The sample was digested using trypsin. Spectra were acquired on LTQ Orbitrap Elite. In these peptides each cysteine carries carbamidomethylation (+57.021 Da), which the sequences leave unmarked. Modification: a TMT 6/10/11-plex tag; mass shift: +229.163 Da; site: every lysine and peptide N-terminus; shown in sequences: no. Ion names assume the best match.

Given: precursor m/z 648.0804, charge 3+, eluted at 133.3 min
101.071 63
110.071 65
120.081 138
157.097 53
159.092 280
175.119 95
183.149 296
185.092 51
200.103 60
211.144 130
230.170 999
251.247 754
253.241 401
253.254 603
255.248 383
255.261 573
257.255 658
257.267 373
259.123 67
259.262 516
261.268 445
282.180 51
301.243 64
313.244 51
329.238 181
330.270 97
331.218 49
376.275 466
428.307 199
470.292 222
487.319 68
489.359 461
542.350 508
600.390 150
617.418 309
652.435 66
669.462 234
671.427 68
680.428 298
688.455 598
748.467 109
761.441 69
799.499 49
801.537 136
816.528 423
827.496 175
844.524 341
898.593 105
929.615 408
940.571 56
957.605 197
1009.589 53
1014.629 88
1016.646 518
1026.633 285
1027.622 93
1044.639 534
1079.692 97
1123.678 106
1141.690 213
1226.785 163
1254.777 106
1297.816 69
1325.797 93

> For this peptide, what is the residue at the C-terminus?
Residue: lysine (K).

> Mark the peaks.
{"y1 +K": 376.275, "y2 +L": 489.359, "y3 +Q": 617.418, "y4 +A": 688.455, "y5 +I": 801.537, "y6 +P": 898.593, "b1 +T": 331.218, "b2 +R": 487.319, "b5 +PIF": 844.524, "b6 +L": 957.605, "b7 +S": 1044.639, "b8 +P": 1141.690, "b9 +I": 1254.777, "y3-NH3": 600.390, "y4-NH3": 671.427, "b2-NH3": 470.292, "b4-NH3": 680.428, "b5-NH3": 827.496, "b7-H2O": 1026.633, "b7-NH3": 1027.622, "b8-H2O": 1123.678, "a5": 816.528, "a6": 929.615, "a7": 1016.646, "a9": 1226.785, "int PIA": 282.180, "Imm-Q": 101.071, "Imm-F": 120.081, "tag ion": 230.170}

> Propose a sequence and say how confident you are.
* TRPIFLSPIAQLK - 99%